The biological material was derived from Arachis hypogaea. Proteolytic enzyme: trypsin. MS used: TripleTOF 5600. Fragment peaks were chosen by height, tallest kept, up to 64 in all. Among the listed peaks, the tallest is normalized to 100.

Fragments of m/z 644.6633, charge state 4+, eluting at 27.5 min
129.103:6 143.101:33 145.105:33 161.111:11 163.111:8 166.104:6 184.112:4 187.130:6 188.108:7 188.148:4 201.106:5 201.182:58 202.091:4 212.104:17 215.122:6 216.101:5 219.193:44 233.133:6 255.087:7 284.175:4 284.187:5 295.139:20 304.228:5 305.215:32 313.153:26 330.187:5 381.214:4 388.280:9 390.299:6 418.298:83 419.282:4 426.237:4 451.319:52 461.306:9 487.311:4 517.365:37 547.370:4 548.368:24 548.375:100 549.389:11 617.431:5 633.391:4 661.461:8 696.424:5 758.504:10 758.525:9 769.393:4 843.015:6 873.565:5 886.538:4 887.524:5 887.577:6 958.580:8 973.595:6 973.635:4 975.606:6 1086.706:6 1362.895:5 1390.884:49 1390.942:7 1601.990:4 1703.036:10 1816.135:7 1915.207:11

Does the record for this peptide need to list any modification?
Affirmative: an iTRAQ 8-plex tag on the N-terminus, an iTRAQ 8-plex tag on K7 and an iTRAQ 8-plex tag on K15.

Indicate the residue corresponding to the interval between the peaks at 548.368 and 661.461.
The two peaks differ by 113.093; this matches leucine or isoleucine (L/I), residue mass 113.084.

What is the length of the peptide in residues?
Number of residues: 15.

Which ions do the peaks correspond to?
451.319	y1+
548.368	y2+
661.461	y3+
418.298	b1+
517.365	b2+
758.504	b4+
958.580	b6+
1390.884	b7+
1601.990	b9+
1703.036	b10+
1816.135	b11+
1915.207	b12+
843.015	b10-H2O++
390.299	a1+
617.431	a3+
1362.895	a7+
295.139	int PNT-H2O
313.153	int PNT
426.237	int PNTL
633.391	int EAK(+304.21)
305.215	tag ion

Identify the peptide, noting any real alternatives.
(+304.21)-IVQIEAK(+304.21)PNTLVLPK(+304.21) - 0.99

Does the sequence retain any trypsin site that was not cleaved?
No missed cleavages.

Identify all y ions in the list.
y1, y2 and y3.

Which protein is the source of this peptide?
Allergen Ara h 1, clone P41B (P43238), residues 214 to 228 (not unique: other genes encoding it, 3).

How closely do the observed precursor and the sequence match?
The deviation from the calculated m/z of 644.6633 is 0.0 ppm.